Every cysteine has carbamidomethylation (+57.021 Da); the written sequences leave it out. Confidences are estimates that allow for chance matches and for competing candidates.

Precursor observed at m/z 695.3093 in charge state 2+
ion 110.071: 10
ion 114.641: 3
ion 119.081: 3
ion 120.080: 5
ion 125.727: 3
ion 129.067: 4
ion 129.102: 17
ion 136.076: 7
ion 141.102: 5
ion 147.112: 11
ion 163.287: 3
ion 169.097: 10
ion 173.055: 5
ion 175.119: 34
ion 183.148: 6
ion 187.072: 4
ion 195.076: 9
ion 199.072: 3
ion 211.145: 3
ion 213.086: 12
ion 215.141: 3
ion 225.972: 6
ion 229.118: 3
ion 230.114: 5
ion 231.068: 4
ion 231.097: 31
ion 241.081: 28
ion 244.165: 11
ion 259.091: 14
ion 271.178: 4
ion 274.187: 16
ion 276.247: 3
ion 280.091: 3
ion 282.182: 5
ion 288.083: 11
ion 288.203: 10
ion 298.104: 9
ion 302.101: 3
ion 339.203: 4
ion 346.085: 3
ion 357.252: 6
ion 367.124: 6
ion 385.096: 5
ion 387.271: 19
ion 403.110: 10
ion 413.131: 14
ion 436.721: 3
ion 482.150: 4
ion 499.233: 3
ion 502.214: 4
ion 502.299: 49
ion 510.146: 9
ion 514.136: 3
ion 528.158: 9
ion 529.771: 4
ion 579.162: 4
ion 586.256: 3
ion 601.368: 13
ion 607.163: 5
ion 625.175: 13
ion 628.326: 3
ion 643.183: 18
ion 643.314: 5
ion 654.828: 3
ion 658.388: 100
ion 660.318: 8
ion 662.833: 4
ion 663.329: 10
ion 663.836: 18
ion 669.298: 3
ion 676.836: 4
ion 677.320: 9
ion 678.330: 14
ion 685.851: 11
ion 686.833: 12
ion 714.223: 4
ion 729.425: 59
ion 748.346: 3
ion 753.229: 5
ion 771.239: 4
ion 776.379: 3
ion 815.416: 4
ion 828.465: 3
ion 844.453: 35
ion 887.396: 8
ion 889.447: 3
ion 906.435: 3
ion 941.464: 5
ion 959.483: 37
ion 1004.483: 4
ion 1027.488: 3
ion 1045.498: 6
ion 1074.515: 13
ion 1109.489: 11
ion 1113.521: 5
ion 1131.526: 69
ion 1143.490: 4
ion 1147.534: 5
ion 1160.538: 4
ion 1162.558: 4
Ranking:
* EEGDDDAGVDIVR, probability 99%
Modifications: none
Formula: C55H88N16O26
Calculated monoisotopic mass: 1388.6056 Da
Mass error: -1.1 ppm
Matched intensity: 60%
Bond coverage: 11 of 12
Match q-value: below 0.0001
Order not shown by the fragments: none
Fragment matches:
internal-AG: 129.067
internal-GD: 173.055
y1: 175.119
internal-EG: 187.072
internal-DI: 229.118
a2: 231.097
b2-H2O: 241.081
b2: 259.091
y2: 274.187
internal-GDD: 288.083
b3-H2O: 298.104
internal-EGD: 302.101
internal-DDD: 346.085
y3: 387.271
internal-GDDD: 403.110
b4-H2O: 413.131
y4: 502.299
b5-H2O: 528.158
y5: 601.368
b6-H2O: 643.183
y6: 658.388
b7-H2O: 714.223
y7: 729.425
b8-H2O: 771.239
y8: 844.453
y9-H2O: 941.464
y9: 959.483
y10: 1074.515
y11-H2O: 1113.521
y11: 1131.526

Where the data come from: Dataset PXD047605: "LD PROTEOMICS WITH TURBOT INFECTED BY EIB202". The sample material stems from Scophthalmus maximus. Recorded for this sample: material: liver lipid droplets; time: 48 hours post-injection; treatment: PBS injection (control). Protease used: trypsin. Instrument: Q Exactive HF; fragmentation: HCD.